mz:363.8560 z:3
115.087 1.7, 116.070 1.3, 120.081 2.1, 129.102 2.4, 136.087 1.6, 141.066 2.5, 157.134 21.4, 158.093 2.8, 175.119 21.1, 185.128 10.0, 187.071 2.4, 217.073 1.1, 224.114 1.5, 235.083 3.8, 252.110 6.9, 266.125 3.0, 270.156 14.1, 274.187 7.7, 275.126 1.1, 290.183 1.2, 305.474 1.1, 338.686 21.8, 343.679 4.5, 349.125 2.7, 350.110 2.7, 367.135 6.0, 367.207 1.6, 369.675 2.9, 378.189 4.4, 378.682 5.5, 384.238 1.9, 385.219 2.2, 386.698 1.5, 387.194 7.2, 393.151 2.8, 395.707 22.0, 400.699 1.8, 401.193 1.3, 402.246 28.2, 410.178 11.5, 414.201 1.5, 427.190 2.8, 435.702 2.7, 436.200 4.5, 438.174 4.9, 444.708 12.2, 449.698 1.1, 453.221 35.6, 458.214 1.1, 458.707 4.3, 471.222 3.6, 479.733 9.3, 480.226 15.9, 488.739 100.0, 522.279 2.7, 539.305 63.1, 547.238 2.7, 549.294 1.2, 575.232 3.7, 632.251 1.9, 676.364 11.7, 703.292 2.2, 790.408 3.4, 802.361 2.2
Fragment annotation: a2 157.13 | y1-NH3 158.09 | y1 175.12 | b2 185.13 | internal-AD 187.07 | internal-NH-CO 224.11 | internal-NH 252.11 | internal-HQ 266.13 | y4²⁺ 270.16 | y2 274.19 | internal-HH 275.13 | y5²⁺ 338.69 | internal-DNH 367.14 | y3-H2O 384.24 | y3-NH3 385.22 | y6-NH3²⁺ 387.19 | y6²⁺ 395.71 | y3 402.25 | b4 414.20 | internal-ADNH 438.17 | y7-NH3²⁺ 444.71 | y7²⁺ 453.22 | y8-H2O²⁺ 479.73 | y8-NH3²⁺ 480.23 | y8²⁺ 488.74 | y4-NH3 522.28 | y4 539.31 | y5 676.36 | y6 790.41
Proposed peptide: LADNHHQVR
Reliability: 99%
Modifications: none
Molecular formula: C45H72N18O14
Calculated monoisotopic mass: 1088.5475 Da
Error: -1.3 ppm
Explained intensity: 82%
Backbone bonds with an ion: 8 of 8
Source protein: Serine-protein kinase ATM (ATM, Q13315)
Protein's organism: Homo sapiens
Observed mass: 1088.546 Da
Peptide ends: one end was not made by the enzyme
Residues the ladder does not order: none

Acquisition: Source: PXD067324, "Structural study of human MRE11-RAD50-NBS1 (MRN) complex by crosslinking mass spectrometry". Sample species: Homo sapiens. The sample: material: purified recombinant MRN complex with ATM and DNA; strain: Expi293F (expression host); treatment: BS3 crosslinking with 80 bp dsDNA, ATP and ATM; extract: in-gel trypsin digest. Peptides were generated by digestion with trypsin. These spectra were measured on Orbitrap Exploris 480. These are deconvoluted peaks, so an ion of higher charge, the precursor included, can appear at its 1+ m/z.